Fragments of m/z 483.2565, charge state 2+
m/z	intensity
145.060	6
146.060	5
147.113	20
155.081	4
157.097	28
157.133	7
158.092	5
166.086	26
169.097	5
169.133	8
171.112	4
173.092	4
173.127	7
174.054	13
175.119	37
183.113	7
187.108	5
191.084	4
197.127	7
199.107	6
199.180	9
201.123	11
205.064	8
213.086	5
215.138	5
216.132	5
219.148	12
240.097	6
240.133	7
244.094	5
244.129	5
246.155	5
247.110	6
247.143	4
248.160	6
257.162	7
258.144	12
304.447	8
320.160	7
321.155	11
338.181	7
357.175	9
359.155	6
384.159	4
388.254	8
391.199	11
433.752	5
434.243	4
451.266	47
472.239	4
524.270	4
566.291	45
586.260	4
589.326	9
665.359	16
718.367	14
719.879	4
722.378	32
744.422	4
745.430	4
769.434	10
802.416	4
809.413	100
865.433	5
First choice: GVSGVDLYR
ID confidence: confident, 99%
PTMs: none | Chemical formula: C42H68N12O14 | Calculated mass: 964.4978 Da | Precursor mass error: +0.7 ppm | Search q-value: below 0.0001 | Species: Homo sapiens | Precursor neutral mass: 964.498 Da | Order taken from the database: G1-V2
Annotation:
145.060  SG internal
157.097  b2
158.092  y1-NH3
169.097  VS-H2O internal
175.119  y1
187.108  VS internal
216.132  a3
244.129  b3
321.155  y2-NH3
338.181  y2
359.155  SGVD internal
434.243  y3-NH3
451.266  y3
566.291  y4
665.359  y5
722.378  y6
809.413  y7

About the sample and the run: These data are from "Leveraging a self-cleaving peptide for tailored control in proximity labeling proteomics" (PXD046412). Species sampled: Homo sapiens. Sample conditions: material: cells; extract: streptavidin pull-down of biotinylated proteins. The digestion used trypsin. Run on Q Exactive HF. Peaks come from MaxQuant's processed lists, in which most multiply charged fragments are given as 1+.